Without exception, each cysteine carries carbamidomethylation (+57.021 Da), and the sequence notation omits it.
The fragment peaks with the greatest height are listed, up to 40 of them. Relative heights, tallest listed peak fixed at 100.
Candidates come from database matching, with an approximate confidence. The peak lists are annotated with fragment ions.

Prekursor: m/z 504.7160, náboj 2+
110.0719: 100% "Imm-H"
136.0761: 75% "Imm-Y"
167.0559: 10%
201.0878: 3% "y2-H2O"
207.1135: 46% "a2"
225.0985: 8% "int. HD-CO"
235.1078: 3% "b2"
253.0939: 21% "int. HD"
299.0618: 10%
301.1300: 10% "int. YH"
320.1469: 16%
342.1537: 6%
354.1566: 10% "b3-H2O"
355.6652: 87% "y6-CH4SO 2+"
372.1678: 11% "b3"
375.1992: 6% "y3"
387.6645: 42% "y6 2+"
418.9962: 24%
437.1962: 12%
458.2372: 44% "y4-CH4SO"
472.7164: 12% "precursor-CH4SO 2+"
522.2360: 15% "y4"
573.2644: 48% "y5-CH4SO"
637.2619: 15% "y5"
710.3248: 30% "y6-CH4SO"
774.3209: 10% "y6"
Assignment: AYHDM[Oxidation]REA - 99%
PTMs: oxidation on M5
Error: +4.3 ppm
Matched intensity: 89%
Observed mass: 1007.417 Da

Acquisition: organism=Equus caballus. The sample: material: synovial fluid; extract: ProteoMiner depleted. Protein digestion was performed with trypsin. The data come from Q Exactive.